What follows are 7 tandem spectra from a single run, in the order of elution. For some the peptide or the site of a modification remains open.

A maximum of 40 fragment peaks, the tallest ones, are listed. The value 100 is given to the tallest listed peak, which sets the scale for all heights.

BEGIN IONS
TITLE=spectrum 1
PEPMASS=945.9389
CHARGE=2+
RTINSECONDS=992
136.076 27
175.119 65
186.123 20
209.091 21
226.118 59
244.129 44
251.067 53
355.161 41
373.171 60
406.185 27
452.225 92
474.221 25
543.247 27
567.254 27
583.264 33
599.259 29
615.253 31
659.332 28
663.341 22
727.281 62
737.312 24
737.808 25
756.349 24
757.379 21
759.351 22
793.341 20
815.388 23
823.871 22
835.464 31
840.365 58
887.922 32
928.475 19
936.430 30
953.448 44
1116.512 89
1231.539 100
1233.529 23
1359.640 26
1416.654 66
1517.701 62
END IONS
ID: DKETGKDYLLC(+57.02)DYNR at M+1
How sure: secure
Ion assignments: 136.076 -> Y immonium, 175.119 -> y1, 186.123 -> int(GK), 226.118 -> b2-18, 244.129 -> b2, 355.161 -> b3-18, 373.171 -> b3, 452.225 -> y3, 474.221 -> b4, 567.254 -> y4, 659.332 -> b6, 727.281 -> y5, 756.349 -> b7-18, 759.351 -> y12^2+, 823.871 -> y13^2+, 840.365 -> y6, 887.922 -> y14^2+, 936.430 -> precursor-18^2+, 953.448 -> y7, 1116.512 -> y8, 1231.539 -> y9, 1359.640 -> y10, 1416.654 -> y11, 1517.701 -> y12

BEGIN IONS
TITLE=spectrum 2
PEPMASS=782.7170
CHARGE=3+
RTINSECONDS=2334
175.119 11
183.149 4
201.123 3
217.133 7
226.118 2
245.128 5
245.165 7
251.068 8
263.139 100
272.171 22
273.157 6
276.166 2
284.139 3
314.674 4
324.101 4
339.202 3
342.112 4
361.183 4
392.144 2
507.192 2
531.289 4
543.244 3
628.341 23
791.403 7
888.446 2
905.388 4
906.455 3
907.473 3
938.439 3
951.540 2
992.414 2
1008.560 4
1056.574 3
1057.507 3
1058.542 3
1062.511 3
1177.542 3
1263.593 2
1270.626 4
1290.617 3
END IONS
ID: KDLYAN(+0.98)TVLSGGSTM(+15.99)YPGIADR
How sure: favoured
Ion assignments: 175.119 -> y1, 226.118 -> b2-18, 314.674 -> y6^2+, 339.202 -> b3-18, 361.183 -> y3, 531.289 -> y5, 628.341 -> y6, 791.403 -> y7, 888.446 -> b8-18, 906.455 -> b8, 938.439 -> y8, 1263.593 -> y13-64, 1290.617 -> b13-17

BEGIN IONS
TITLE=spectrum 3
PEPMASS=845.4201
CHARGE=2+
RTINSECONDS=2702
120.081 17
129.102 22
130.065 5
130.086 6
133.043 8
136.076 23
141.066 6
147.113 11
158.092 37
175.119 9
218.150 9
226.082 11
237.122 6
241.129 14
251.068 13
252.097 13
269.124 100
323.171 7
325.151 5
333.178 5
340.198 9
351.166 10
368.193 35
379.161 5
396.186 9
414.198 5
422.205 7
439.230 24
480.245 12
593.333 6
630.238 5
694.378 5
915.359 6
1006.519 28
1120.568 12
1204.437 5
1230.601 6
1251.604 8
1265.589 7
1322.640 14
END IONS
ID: (+26.02)-NQVAMNPTNTIFDAK
How sure: probable
Ion assignments: 120.081 -> F immonium, 129.102 -> y1-18, 130.086 -> y1-17, 141.066 -> b1, 147.113 -> y1, 218.150 -> y2, 241.129 -> a2, 252.097 -> b2-17, 269.124 -> b2, 333.178 -> y3, 340.198 -> a3, 351.166 -> b3-17, 368.193 -> b3, 414.198 -> int(PTNT), 422.205 -> b4-17, 439.230 -> b4, 480.245 -> y4, 593.333 -> y5, 694.378 -> y6, 1006.519 -> y9, 1120.568 -> y10, 1251.604 -> y11, 1322.640 -> y12

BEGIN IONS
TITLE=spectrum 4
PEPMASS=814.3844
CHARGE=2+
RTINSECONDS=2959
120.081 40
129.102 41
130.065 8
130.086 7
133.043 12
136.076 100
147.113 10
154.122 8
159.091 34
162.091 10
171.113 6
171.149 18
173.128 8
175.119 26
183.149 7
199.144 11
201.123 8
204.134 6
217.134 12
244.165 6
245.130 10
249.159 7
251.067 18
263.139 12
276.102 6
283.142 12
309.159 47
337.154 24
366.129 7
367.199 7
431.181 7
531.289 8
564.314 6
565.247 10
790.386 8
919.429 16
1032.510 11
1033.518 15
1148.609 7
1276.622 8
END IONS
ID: TSYGWIEC(+57.02)VGIADR at M+1
How sure: probable
Ion assignments: 133.043 -> C(cam) immonium, 136.076 -> Y immonium, 159.091 -> W immonium, 175.119 -> y1, 531.289 -> y5, 790.386 -> y7, 919.429 -> y8, 1032.510 -> y9, 1033.518 -> y9 M+1

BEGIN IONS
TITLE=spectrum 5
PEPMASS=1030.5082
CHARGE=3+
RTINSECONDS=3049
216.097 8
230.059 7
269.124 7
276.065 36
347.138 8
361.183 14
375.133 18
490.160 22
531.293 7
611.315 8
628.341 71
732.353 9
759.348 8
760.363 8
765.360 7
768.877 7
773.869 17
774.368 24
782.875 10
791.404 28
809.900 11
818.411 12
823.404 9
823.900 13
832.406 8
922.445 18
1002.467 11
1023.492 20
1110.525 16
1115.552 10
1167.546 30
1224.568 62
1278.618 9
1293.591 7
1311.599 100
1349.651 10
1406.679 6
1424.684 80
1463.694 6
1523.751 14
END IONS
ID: C(+57.02)DVDIRKDLYANTVLSGGSTMYPGIADR at M+2
How sure: secure
Ion assignments: 216.097 -> int(NT), 276.065 -> b2, 347.138 -> a3, 361.183 -> y3, 375.133 -> b3, 490.160 -> b4, 531.293 -> y5, 611.315 -> y6-17, 628.341 -> y6, 732.353 -> b12^2+, 759.348 -> b6, 773.869 -> b13-18^2+, 774.368 -> b13-18^2+ M+1, 782.875 -> b13^2+, 791.404 -> y7, 823.404 -> b14-18^2+, 823.900 -> b14-17^2+, 832.406 -> b14^2+, 922.445 -> y8, 1002.467 -> b8, 1023.492 -> y9, 1110.525 -> y10, 1115.552 -> b9, 1167.546 -> y11, 1224.568 -> y12, 1278.618 -> b10, 1293.591 -> y13-18, 1311.599 -> y13, 1349.651 -> b11, 1406.679 -> y14-18, 1424.684 -> y14, 1463.694 -> b12, 1523.751 -> y15

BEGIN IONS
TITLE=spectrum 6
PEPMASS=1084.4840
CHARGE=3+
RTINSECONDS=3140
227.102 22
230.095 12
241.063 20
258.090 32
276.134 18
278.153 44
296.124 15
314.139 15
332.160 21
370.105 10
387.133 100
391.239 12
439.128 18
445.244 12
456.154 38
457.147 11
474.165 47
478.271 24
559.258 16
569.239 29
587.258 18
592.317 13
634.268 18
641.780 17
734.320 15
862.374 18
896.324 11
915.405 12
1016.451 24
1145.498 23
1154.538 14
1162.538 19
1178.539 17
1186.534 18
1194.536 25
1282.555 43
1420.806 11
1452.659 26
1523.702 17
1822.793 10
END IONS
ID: C(+57.02)PEAMFQPSFLGM(+15.99)ESAGIHETC(+57.02)YNSIMK
How sure: uncertain
Lower-ranked matches: C(+57.02)PEAM(+15.99)FQPSFLGMESAGIHETC(+57.02)YNSIMK - outside chance; C(+57.02)PEAMFQP(+15.99)SFLGMESAGIHETC(+57.02)YNSIMK - outside chance
Ion assignments (best match): 227.102 -> int(PE), 230.095 -> a2, 258.090 -> b2, 276.134 -> int(FQ), 278.153 -> y2, 332.160 -> int(PSF), 387.133 -> b3, 391.239 -> y3, 445.244 -> int(PSFL), 478.271 -> y4, 592.317 -> y5, 641.780 -> y10^2+, 915.405 -> y7, 1016.451 -> y8, 1145.498 -> y9, 1162.538 -> y21-64^2+, 1194.536 -> y21^2+, 1282.555 -> y10, 1452.659 -> y12, 1523.702 -> y13

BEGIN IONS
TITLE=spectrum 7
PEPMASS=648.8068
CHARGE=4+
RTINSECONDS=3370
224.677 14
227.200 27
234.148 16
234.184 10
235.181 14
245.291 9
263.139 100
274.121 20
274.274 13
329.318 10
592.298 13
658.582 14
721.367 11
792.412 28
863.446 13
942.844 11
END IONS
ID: LC(+57.02)YVALDFEQEMQTAAASSSLEK at M+1
How sure: uncertain
Ion assignments: 274.121 -> b2, 721.367 -> y7, 792.412 -> y8, 863.446 -> y9

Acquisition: Proteins of the sea anemone Heteractis magnifica tentacle and column were profiled by integrating transcriptome and shotgun proteomics to catalogue venom and functional protein families. This deposit holds tissue proteome runs; the tissues were compared descriptively. Conditions of this sample: organism: Heteractis magnifica; material: tentacle tissue. The proteins underwent trypsin digestion. Instrument and fragmentation method: Q Exactive, HCD.